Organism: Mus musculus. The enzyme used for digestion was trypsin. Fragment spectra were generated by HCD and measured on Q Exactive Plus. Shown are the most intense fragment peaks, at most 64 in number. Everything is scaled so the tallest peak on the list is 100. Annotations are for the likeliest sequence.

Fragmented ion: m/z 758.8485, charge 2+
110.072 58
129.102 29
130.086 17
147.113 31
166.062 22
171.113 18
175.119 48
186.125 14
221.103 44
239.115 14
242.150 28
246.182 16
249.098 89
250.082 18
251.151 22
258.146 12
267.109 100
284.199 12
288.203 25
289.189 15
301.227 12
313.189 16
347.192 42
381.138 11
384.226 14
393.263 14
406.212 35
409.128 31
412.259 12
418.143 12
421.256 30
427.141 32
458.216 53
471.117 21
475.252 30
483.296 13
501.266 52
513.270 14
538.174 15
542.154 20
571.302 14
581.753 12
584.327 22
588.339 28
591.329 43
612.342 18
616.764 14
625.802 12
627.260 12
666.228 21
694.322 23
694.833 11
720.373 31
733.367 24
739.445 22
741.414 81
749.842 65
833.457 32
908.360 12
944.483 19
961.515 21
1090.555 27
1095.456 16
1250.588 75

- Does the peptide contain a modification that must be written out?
  Yes. Modification list: carbamidomethylation on C3, carbamidomethylation on K8 and carbamidomethylation on C9.

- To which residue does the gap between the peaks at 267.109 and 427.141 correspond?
  For a gap of 160.032, the match is cysteine (C) with carbamidomethylation, with residue mass 160.031.

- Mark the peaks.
  147.113 (y1); 246.182 (y2); 406.212 (y3); 591.329 (y4); 720.373 (y5); 833.457 (y6); 961.515 (y7); 1090.555 (y8); 1250.588 (y9); 625.802 (y9^2+); 694.322 (y10^2+); 267.109 (b2); 427.141 (b3); 129.102 (y1-H2O); 130.086 (y1-NH3); 944.483 (y7-NH3); 249.098 (b2-H2O); 409.128 (b3-H2O); 538.174 (b4-H2O); 666.228 (b5-H2O); 908.360 (b7-H2O); 627.260 (b9-H2O^2+); 239.115 (a2); 749.842 (p-H2O^2+); 242.150 (QL internal); 418.143 (C(+57.02)EQ internal); 110.072 (Imm-H)

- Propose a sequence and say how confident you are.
  EHC(+57.02)EQLEK(+57.02)C(+57.02)VK
Chance of being right: 0.90

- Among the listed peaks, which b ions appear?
  b2 and b3.

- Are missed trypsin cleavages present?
  Missed sites: 0.

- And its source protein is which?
  Cytochrome b-c1 complex subunit 6, mitochondrial (Uqcrh, P99028), residues 33 to 43.

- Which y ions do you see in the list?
  y1, y2, y3, y4, y5, y6, y7, y8, y9 and y10.